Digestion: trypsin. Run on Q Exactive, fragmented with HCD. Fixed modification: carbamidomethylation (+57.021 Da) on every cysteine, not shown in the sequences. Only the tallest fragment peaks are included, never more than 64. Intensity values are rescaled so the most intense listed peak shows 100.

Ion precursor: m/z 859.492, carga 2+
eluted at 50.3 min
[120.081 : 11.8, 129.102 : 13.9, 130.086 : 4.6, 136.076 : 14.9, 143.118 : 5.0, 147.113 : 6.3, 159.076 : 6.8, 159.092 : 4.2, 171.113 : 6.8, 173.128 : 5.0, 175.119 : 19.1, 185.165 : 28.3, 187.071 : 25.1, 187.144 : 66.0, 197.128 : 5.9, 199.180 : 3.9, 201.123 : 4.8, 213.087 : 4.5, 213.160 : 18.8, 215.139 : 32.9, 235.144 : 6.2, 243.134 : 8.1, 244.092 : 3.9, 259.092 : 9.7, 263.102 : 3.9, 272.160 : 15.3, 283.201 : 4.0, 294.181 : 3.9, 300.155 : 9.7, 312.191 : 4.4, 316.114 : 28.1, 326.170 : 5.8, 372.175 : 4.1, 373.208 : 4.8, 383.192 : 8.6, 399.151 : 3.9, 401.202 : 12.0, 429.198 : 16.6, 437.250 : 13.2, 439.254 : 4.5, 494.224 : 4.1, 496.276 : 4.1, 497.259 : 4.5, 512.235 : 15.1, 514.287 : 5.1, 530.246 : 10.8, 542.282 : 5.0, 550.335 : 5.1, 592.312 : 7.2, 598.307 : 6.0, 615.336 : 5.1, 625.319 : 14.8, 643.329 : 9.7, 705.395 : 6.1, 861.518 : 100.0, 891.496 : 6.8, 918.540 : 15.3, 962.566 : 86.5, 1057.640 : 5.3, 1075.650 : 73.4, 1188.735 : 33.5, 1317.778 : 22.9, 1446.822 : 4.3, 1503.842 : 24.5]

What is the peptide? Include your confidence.
TLGEELLTPTLIYVR, probability 0.99

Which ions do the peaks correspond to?
136.076	Y immonium
143.118	int LG-CO
159.076	int GE-CO
171.113	int LG
175.119	y1
187.071	int GE
187.144	a2
197.128	b2-H2O
215.139	b2
243.134	int EL
259.092	int EE
272.160	b3
294.181	int LTP-H2O
300.155	int LGE
312.191	int LTP
316.114	int GEE
372.175	int EEL
373.208	a4
383.192	b4-H2O
401.202	b4
429.198	int LGEE
437.250	y3
512.235	b5-H2O
530.246	b5
550.335	y4
615.336	a6
625.319	b6-H2O
643.329	b6
861.518	y7
962.566	y8
1057.640	y9-H2O
1075.650	y9
1188.735	y10
1317.778	y11
1446.822	y12
1503.842	y13